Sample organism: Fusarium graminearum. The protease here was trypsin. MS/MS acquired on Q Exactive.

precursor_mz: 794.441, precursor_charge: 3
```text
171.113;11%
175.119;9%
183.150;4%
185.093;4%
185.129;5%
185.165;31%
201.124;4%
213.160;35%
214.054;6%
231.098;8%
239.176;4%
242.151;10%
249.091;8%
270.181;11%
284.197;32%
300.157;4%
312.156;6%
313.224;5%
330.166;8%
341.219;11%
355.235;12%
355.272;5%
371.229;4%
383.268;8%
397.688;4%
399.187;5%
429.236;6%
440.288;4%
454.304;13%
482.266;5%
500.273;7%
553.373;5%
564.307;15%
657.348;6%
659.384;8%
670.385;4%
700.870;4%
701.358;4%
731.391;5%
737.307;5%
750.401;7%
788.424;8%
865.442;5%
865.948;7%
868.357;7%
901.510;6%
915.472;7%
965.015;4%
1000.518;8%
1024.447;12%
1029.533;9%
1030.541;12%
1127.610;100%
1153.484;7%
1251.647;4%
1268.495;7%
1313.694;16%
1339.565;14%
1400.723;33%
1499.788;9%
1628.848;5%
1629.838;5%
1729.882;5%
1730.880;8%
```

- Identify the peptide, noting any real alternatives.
  VLAVAVVTEVSWPEIEQLKDR [99%]

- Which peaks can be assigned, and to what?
  1127.610 y9+ | 213.160 b2+ | 1400.723 y11+ | 284.197 b3+ | 185.165 a2+ | 1313.694 y10+ | 564.307 y9++ | 454.304 b5+ | 1030.541 y8+ | 355.235 internal LAVA | 341.219 internal AVAV | 171.113 internal AV | 270.181 internal VAV | 242.151 internal QL | 1499.788 y12+ | 175.119 y1+ | 231.098 internal TE | 383.268 b4+ | 330.166 internal VTE | 1730.880 y14+ 13C | 659.384 y5+ | 788.424 y6+ | 865.948 y14++ 13C | 750.401 y12++ | 429.236 internal VVTE | 312.156 internal VTE-H2O | 657.348 y10++ | 901.510 y7+ | 553.373 b6+ | 1629.838 y13+ 13C | 355.272 a4+ | 1729.882 y14+ | 1628.848 y13+ | 865.442 y14++ | 185.129 internal LA | 700.870 y11++ | 371.229 internal AVVT | 201.124 internal VT

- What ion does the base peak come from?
  The peak at m/z 1127.610 is y9+: the last 9 residues (PEIEQLKDR), charge 1+.